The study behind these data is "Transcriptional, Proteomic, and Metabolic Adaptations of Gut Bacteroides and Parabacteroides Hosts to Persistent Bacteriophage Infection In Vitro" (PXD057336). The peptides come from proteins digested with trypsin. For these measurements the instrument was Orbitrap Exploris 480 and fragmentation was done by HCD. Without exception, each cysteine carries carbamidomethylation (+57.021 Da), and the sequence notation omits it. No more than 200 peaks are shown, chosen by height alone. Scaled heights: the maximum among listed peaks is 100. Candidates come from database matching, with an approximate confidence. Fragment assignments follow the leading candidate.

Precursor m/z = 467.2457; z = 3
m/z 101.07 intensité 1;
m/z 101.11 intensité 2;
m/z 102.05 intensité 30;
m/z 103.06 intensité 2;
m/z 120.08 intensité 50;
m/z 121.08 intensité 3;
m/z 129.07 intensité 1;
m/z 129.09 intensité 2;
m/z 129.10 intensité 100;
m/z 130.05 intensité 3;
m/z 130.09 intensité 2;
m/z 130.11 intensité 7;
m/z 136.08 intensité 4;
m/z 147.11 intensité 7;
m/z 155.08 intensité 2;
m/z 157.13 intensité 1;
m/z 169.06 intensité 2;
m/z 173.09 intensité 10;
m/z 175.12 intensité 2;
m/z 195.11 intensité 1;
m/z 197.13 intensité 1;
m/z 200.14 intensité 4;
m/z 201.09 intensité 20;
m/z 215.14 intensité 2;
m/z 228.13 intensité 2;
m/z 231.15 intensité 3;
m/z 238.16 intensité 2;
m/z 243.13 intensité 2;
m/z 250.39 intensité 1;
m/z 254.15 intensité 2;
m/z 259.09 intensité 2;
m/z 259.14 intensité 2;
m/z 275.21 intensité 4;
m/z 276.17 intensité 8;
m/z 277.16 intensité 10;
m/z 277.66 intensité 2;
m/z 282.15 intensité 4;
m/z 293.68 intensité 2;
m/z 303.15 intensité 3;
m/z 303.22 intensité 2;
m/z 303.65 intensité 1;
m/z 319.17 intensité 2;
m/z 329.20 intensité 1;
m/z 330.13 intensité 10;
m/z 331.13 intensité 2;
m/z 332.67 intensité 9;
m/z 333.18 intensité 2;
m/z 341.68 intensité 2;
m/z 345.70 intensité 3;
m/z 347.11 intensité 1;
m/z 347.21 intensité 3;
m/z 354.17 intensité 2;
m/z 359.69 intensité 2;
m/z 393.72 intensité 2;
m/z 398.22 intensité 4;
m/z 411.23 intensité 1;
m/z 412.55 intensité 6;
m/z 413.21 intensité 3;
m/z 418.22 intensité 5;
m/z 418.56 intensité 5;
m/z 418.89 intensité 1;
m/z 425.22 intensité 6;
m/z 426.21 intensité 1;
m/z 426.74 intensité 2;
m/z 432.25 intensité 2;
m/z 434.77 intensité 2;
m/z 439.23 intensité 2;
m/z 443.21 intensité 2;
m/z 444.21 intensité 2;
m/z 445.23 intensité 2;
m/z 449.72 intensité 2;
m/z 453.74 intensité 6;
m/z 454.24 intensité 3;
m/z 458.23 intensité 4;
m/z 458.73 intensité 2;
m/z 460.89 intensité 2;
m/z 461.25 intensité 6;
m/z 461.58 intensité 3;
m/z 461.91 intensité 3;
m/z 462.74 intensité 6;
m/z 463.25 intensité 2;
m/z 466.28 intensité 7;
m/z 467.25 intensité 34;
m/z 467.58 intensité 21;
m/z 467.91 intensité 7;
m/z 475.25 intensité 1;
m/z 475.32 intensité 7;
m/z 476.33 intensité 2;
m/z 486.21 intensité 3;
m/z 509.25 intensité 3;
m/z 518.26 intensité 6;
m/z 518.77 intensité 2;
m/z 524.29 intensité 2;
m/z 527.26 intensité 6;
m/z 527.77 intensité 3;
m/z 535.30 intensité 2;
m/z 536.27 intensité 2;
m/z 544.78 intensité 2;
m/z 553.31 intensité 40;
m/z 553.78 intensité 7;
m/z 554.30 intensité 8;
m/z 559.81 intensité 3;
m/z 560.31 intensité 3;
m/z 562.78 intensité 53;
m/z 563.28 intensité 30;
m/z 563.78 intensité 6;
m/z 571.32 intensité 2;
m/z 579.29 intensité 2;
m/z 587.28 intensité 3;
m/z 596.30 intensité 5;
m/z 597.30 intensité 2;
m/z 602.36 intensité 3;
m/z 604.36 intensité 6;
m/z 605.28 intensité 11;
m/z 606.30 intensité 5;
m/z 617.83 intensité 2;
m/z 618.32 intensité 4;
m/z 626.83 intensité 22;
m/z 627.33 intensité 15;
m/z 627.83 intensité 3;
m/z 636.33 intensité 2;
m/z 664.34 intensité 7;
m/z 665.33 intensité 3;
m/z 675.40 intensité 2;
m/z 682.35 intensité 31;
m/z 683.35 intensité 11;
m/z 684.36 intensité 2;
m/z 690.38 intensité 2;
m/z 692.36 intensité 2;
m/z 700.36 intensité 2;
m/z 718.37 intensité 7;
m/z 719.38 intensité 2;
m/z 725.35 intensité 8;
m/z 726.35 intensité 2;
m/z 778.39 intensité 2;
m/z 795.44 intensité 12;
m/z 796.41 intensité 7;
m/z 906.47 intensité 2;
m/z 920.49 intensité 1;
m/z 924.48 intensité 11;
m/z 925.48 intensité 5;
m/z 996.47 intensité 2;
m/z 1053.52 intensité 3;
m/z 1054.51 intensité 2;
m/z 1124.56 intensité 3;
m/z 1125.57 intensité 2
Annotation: 147.11 is y1, 303.22 is y2, 553.31 is y4, 277.16 is y4^2, 682.35 is y5, 341.68 is y5^2, 795.44 is y6, 398.22 is y6^2, 924.48 is y7, 462.74 is y7^2, 1053.52 is y8, 527.26 is y8^2, 1124.56 is y9, 562.78 is y9^2, 626.83 is y10^2, 418.22 is y10^3, 276.17 is b2, 347.21 is b3, 303.15 is b5^2, 718.37 is b6, 359.69 is b6^2, 129.10 is y1-H2O, 130.09 is y1-NH3, 535.30 is y4-H2O, 664.34 is y5-H2O, 665.33 is y5-NH3, 332.67 is y5-H2O^2, 906.47 is y7-H2O, 453.74 is y7-H2O^2, 518.26 is y8-H2O^2, 553.78 is y9-H2O^2, 617.83 is y10-H2O^2, 259.14 is b2-NH3, 329.20 is b3-H2O, 587.28 is b5-H2O, 700.36 is b6-H2O, 690.38 is a6, 461.25 is p-H2O^3, 467.25 is p^3, 173.09 is internal AE-CO, 200.14 is internal KA, 201.09 is internal AE, 215.14 is internal EL-CO, 243.13 is internal EL, 259.09 is internal EE, 330.13 is internal AEE, 443.21 is internal AEEL, 101.11 is Imm-K, 102.05 is Imm-E, 120.08 is Imm-F, 136.08 is Imm-Y, 103.06 is Imm-E iso1, 121.08 is Imm-F iso1, 130.11 is y1-H2O iso1, 277.66 is y4^2 iso1, 303.65 is b5^2 iso1, 331.13 is internal AEE iso1, 418.56 is y10^3 iso1, 454.24 is y7-H2O^2 iso1, 461.58 is p-H2O^3 iso1, 463.25 is y7^2 iso1, 467.58 is p^3 iso1, 467.91 is p^3 iso2, 527.77 is y8^2 iso1, 563.28 is y9^2 iso1, 563.78 is y9^2 iso2, 627.33 is y10^2 iso1, 627.83 is y10^2 iso2, 683.35 is y5 iso1, 684.36 is y5 iso2, 925.48 is y7 iso1, 1125.57 is y9 iso1
Hits:
- FKAEELESYRK (very high)
Modifications: none | Theoretical neutral mass: 1398.7143 Da | Mass error: +0.7 ppm | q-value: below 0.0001